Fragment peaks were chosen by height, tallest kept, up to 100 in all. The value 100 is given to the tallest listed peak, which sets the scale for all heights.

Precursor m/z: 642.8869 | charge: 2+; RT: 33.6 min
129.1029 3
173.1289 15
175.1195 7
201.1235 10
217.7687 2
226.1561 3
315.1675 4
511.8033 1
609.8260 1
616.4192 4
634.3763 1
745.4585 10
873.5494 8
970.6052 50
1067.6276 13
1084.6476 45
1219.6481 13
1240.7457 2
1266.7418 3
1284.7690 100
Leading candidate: TVNPKESILKR (99%)
PTMs: none; Elemental formula: C56H101N17O17; Calculated monoisotopic mass: 1283.7561 Da; Precursor mass error: +2.4 ppm; Share of listed intensity explained: 91%; Bond coverage: 6 of 10; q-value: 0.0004; Neutral mass: 1283.759 Da; Order taken from the database: T1-V2, S7-K10
Identified fragments: [(173.1289, "a2"), (175.1195, "y1"), (201.1235, "b2"), (226.1561, "PK internal"), (315.1675, "b3"), (616.4192, "y5"), (634.3763, "p-17^2"), (745.4585, "y6"), (873.5494, "y7"), (970.6052, "y8"), (1067.6276, "y9-17"), (1084.6476, "y9"), (1284.7690, "p")]

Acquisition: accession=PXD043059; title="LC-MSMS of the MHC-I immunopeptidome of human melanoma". The sample was obtained from Homo sapiens. Conditions of this sample: extract: MHC class I immunoprecipitated peptides. Sample preparation did not include digestion with a protease. Spectrometer: orbitrap.